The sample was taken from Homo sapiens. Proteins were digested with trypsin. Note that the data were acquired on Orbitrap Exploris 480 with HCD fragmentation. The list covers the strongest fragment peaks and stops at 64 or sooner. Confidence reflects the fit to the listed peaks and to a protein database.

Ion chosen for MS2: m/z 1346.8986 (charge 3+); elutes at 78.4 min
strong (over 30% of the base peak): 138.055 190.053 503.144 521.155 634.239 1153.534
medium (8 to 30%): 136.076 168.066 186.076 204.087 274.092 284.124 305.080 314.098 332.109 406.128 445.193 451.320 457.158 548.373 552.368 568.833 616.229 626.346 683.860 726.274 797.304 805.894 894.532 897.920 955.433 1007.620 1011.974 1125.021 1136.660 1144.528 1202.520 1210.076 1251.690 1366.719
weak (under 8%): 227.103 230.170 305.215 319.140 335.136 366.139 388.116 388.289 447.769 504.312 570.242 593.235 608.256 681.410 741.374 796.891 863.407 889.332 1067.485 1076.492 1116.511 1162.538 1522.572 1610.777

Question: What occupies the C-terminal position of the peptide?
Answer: Lysine, symbol K.

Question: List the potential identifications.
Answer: (ac)-M(ox)DTDLYDEFGNYIGPELDS(ph)DEDDDELGRETK(tmtpro)
Estimated probability: 99%

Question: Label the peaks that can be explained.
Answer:
136.076 → imm(Y)
190.053 → b1+
227.103 → int PE
284.124 → int GPE
305.080 → b2+
305.215 → cleaved tag
314.098 → int DTD-H2O
319.140 → int FGN
332.109 → int DTD
335.136 → int GNY
388.116 → b3-H2O+
406.128 → b3+
445.193 → int DTDL
447.769 → y5++
451.320 → y1+
457.158 → b4-CH4SO+
503.144 → b4-H2O+
504.312 → y6++
521.155 → b4+
552.368 → y2+
568.833 → y7++
570.242 → b5-CH4SO+
616.229 → b5-H2O+
626.346 → y8++
634.239 → b5+
681.410 → y3+
683.860 → y9++
741.374 → y10++
796.891 → y11-H2O++
797.304 → b6+
805.894 → y11++
863.407 → y12++
894.532 → y5+
897.920 → y13-H3PO4++
955.433 → y14-H3PO4++
1007.620 → y6+
1011.974 → y15-H3PO4++
1076.492 → y16-H3PO4++
1125.021 → y17-H3PO4++
1136.660 → y7+
1153.534 → y18-H3PO4++
1202.520 → y18++
1210.076 → y19-H3PO4++
1251.690 → y8+
1366.719 → y9+
1522.572 → b12+
1610.777 → y11+

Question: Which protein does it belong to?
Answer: 116 kDa U5 small nuclear ribonucleoprotein component (EFTUD2, Q15029), residues 1 to 31.